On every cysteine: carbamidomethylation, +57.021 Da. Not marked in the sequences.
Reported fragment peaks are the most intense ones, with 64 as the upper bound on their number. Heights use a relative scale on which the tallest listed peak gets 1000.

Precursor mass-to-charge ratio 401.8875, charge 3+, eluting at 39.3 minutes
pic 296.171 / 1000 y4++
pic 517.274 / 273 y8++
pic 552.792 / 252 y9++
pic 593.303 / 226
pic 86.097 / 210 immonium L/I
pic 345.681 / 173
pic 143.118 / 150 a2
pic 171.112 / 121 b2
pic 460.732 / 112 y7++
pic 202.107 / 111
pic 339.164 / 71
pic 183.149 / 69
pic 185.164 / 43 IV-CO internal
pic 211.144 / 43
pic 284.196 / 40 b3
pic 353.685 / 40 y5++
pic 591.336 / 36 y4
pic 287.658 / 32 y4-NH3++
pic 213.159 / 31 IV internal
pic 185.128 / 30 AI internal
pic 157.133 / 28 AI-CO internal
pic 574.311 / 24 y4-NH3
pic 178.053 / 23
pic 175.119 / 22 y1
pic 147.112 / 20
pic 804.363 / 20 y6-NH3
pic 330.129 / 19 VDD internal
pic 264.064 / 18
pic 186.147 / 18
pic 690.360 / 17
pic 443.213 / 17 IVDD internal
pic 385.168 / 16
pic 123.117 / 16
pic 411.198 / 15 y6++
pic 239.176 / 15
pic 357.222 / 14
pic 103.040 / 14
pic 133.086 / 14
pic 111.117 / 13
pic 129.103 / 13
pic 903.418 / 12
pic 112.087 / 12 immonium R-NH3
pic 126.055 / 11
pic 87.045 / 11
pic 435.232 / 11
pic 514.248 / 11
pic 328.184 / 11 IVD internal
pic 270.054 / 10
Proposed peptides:
  VAIVDDPRYR, 99%
PTMs: none
Calculated mass: 1202.6408 Da
Explained intensity: 72%
Cleavages seen: 7 of 9
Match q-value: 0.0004
Organism: Mus musculus
Neutral mass: 1202.641 Da
Residues the ladder does not order: P7-Y9

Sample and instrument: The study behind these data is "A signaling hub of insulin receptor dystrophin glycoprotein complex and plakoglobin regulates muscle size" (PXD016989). Organism(s): Mus musculus. The proteins underwent trypsin digestion. How were the spectra acquired? On Q Exactive, using HCD.